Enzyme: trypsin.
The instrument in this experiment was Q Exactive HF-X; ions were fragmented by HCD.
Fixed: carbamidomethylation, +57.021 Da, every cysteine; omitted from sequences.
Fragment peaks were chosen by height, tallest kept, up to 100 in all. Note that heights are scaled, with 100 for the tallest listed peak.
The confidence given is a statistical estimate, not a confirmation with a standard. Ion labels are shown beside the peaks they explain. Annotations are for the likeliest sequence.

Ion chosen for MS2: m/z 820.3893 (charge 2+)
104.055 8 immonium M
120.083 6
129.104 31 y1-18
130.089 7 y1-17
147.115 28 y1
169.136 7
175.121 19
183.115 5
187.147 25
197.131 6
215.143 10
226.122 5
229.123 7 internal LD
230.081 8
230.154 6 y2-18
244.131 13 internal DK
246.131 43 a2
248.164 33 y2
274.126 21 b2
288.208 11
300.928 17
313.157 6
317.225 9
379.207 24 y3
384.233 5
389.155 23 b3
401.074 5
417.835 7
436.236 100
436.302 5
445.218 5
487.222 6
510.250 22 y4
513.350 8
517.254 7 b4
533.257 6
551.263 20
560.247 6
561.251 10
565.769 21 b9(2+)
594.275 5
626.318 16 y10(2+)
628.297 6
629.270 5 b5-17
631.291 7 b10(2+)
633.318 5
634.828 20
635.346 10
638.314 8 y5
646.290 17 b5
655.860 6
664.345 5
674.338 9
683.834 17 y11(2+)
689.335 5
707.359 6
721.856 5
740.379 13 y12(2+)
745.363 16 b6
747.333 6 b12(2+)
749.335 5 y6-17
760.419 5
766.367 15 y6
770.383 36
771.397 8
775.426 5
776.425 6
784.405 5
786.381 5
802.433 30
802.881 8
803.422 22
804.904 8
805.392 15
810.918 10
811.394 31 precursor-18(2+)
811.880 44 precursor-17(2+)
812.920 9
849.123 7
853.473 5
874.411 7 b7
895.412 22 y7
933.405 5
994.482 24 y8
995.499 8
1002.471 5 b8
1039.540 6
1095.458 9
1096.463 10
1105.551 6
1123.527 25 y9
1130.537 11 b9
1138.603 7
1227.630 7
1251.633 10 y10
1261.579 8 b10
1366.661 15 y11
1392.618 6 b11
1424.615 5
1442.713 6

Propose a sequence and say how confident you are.
  CLDKEVEQQMMTK: 99%